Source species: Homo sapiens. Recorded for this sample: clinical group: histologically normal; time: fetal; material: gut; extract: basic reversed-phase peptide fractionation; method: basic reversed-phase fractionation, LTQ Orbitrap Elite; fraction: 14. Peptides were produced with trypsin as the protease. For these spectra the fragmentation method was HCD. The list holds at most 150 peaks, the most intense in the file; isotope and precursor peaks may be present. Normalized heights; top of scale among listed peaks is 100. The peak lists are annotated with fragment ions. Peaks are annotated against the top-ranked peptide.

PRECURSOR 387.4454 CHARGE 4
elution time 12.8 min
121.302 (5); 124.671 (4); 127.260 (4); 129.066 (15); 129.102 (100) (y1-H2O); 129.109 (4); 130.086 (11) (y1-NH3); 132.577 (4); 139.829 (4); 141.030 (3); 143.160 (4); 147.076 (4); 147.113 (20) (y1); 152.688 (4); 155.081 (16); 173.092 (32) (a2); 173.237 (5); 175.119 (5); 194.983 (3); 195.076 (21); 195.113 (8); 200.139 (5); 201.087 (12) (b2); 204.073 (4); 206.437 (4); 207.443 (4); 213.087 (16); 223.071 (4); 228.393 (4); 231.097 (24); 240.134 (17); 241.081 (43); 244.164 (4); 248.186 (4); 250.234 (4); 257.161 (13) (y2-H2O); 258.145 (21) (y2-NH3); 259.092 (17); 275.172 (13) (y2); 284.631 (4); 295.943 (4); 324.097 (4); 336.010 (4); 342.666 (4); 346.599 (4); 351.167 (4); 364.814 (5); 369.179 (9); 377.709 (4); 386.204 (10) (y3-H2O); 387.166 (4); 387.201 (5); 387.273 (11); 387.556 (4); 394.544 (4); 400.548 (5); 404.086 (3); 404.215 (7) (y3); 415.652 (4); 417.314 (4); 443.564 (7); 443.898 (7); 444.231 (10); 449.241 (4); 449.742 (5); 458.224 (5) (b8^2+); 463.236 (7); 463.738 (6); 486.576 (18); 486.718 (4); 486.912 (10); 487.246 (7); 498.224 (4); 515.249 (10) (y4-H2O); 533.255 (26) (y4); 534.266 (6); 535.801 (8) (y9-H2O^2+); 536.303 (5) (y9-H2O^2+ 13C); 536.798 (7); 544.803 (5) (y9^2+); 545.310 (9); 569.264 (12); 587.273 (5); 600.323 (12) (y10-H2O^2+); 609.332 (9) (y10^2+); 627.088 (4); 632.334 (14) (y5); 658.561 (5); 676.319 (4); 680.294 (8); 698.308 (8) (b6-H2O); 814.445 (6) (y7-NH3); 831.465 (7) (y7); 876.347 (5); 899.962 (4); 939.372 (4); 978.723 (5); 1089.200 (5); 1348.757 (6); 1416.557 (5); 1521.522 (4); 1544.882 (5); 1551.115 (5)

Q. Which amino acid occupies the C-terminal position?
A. Lysine (K).

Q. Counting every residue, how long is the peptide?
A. It has 13 residues.

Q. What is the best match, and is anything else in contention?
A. AEEEEKAKVEEQK, 99%

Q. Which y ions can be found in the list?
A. y1, y2, y3, y4, y5, y7, y9 and y10.

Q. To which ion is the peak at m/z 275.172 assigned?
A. Peak at m/z 275.172, assigned y2: the last 2 residues (QK), charge 1+.

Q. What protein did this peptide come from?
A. Caldesmon (CALD1, Q05682), residues 375 to 387.